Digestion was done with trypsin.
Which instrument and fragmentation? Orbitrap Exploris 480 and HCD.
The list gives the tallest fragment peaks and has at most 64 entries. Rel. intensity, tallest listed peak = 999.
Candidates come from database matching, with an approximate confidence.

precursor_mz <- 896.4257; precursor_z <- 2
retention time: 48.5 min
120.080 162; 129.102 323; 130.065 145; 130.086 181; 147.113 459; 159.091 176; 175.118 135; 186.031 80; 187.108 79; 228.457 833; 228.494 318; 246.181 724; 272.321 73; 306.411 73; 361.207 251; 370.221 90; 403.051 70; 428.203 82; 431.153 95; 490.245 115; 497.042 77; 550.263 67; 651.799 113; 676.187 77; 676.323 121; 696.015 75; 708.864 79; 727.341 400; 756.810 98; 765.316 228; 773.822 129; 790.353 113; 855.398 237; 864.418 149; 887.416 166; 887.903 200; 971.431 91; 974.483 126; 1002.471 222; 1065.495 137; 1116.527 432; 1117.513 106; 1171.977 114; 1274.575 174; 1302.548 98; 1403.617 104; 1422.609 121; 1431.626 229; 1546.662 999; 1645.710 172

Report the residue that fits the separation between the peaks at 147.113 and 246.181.
For a gap of 99.068, the match is valine (V), with residue mass 99.068.

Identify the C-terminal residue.
Lysine (K)

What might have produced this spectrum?
GGVRGGQDQFNWEDVK
Match probability: 99%
Alternative assignments: n/a

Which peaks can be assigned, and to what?
147.11 [y1 +K] | 246.18 [y2 +V] | 361.21 [y3 +D] | 490.25 [y4 +E] | 676.32 [y5 +W] | 790.35 [y6 +N] | 1065.50 [y8 +QF] | 1422.61 [y12] | 370.22 [b4] | 727.34 [b8] | 855.40 [b9 +Q] | 428.20 [b9++] | 1002.47 [b10 +F] | 1116.53 [b11 +N] | 651.80 [b12++ +W] | 1431.63 [b13 +E] | 1546.66 [b14 +D] | 773.82 [b14++] | 1645.71 [b15 +V] | 129.10 [y1-H2O] | 130.09 [y1-NH3] | 765.32 [b14-NH3++] | 887.42 [prec-H2O++] | 887.90 [prec-NH3++] | 431.15 [int. WED] | 120.08 [imm(F)] | 159.09 [imm(W)]

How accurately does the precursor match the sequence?
The theoretical value, m/z 896.4241, yields a relative error of +1.8 ppm.

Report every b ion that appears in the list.
b4, b8, b9, b10, b11, b12, b13, b14 and b15.

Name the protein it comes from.
Multiple myeloma tumor-associated protein 2 (MMTAG2, Q9BU76), residues 7 to 22.

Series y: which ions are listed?
y1, y2, y3, y4, y5, y6, y8 and y12.